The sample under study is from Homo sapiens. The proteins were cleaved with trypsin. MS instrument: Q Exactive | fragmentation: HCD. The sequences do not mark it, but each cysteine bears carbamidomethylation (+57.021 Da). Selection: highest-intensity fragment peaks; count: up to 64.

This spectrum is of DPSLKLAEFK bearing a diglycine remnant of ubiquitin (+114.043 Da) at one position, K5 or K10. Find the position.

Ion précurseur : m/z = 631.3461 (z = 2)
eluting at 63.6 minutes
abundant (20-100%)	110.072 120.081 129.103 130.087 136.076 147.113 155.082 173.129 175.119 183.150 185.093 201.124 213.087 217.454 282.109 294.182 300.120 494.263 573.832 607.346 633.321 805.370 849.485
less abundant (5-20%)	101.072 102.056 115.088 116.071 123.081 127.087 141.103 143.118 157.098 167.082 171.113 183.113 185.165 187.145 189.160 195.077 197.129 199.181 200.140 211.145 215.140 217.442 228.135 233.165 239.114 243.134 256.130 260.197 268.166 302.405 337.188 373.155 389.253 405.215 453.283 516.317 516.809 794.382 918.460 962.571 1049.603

The modified site is K5, giving DPSLK[GG]LAEFK. y1+ at 147.113, y2+ at 294.182 and y5+ at 607.346 will fit K5 but will not fit K10.

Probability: 99%
Fragment ions: 102.056 E immonium, 120.081 F immonium, 129.103 y1-H2O+, 130.087 y1-NH3+, 147.113 y1+, 185.093 a2+, 195.077 b2-H2O+, 213.087 b2+, 282.109 b3-H2O+, 294.182 y2+, 300.120 b3+, 405.215 y3-H2O+, 494.263 y4+, 573.832 y9++, 607.346 y5+, 849.485 y6+, 962.571 y7+, 1049.603 y8+